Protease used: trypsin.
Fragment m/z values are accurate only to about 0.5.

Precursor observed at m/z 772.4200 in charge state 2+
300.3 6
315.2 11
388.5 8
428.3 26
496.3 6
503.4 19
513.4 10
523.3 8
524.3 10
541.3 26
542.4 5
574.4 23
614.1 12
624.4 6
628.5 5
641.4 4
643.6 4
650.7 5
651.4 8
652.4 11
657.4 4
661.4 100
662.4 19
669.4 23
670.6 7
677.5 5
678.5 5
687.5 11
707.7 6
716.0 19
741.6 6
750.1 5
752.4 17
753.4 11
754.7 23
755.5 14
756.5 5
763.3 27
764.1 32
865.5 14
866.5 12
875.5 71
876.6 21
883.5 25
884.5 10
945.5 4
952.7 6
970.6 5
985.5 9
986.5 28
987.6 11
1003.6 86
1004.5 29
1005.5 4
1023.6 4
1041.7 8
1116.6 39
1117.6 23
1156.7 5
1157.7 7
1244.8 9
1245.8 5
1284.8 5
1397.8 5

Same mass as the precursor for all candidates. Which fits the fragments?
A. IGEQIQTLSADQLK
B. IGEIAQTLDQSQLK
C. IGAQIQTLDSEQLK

A
Matching the b and y ions to the spectrum gives 20 for A, 8 for B and 7 for C.

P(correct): 0.99
Peak annotations: y6+ at 661.4; y9+ at 1003.6; y8+ at 875.5; y10+ at 1116.6; y9+ iso1 at 1004.5; y9-NH3+ at 986.5; parent-H2O++ at 763.3; b5+ at 541.3; b4+ at 428.3; b8+ at 883.5; y10+ iso1 at 1117.6; y5+ at 574.4; b6+ at 669.4; y8+ iso1 at 876.6; y6+ iso1 at 662.4; y13++ at 716.0; y4+ at 503.4; b7-H2O+ at 752.4; b8-H2O+ at 865.5; y11-H2O++ at 614.1; b6-NH3+ at 652.4; y9-NH3+ iso1 at 987.6; y12++ at 687.5; b8+ iso1 at 884.5; a5+ at 513.4; b5-NH3+ at 524.3; y11+ at 1244.8; y9-H2O+ at 985.5; b10+ at 1041.7; b5-H2O+ at 523.3; b6-H2O+ at 651.4; b6+ iso1 at 670.6; b3+ at 300.3; y11+ iso1 at 1245.8; y12-H2O++ at 678.5; b13+ at 1397.8; b12+ at 1284.8; b11+ at 1156.7; b5+ iso1 at 542.4; b9+ at 970.6; a6+ at 641.4; b10-H2O+ at 1023.6